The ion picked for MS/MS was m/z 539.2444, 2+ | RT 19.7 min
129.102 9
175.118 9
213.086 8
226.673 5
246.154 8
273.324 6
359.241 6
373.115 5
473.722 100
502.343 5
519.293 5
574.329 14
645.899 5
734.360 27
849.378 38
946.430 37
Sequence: MPDC(+57.02)SQLAR (firm)
Mods: carbamidomethylation on C4; Precursor error: -0.0 ppm; Backbone bonds with an ion: 7 of 8; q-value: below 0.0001; Protein: DNA mismatch repair proteins mutS family domain-containing protein (msh-2, Q9TXR4); Position in protein: 357-365; Stretches of unproven order: S5-Q6
Fragment annotation: {"175.118": "y1 +R", "246.154": "y2 +A", "359.241": "y3 +L", "574.329": "y5 +SQ", "734.360": "y6 +C(+57.02)", "849.378": "y7 +D", "946.430": "y8 +P", "473.722": "y8++", "213.086": "internal PD", "373.115": "internal PDC(+57.02)"}

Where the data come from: Derived from Caenorhabditis elegans. The sample: material: embryos; treatment: heat stress (26 °C); extract: GFP-Trap immunoprecipitation. Digestion of the proteins employed trypsin. Precursors were fragmented using HCD; instrument: Orbitrap Exploris 480.